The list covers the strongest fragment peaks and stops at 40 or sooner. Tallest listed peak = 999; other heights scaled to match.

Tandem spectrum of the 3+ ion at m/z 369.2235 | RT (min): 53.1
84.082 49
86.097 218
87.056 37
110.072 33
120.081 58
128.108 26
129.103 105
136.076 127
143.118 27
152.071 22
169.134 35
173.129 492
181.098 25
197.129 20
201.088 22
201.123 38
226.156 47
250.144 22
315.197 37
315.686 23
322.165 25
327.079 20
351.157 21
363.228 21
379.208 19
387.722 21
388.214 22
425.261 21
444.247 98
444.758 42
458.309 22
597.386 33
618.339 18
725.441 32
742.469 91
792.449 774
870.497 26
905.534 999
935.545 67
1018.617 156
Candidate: SLYQRAVRL (fairly confident, 95%)
PTMs: none
Calculated monoisotopic mass: 1104.6404 Da
Error: +7.5 ppm
Intensity explained: 57%
Bond coverage: 4 of 8
Observed mass: 1104.649 Da
Order taken from the database: Q4-R5, A6-L9
Assignments:
86.097,immonium L/I
136.076,immonium Y
173.129,a2
201.123,b2
363.228,y6-NH3^2+
444.758,y7-NH3^2+
458.309,y4
597.386,y5-NH3
725.441,y6-NH3
742.469,y6
905.534,y7
1018.617,y8

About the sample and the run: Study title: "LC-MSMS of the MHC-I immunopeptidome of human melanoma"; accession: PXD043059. Taxon: Homo sapiens. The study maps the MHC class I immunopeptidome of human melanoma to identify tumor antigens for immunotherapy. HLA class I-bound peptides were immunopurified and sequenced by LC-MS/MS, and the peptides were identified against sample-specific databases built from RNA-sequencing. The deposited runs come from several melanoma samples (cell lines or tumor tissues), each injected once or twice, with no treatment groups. There was no protease digestion in this experiment. The peptides were measured on orbitrap.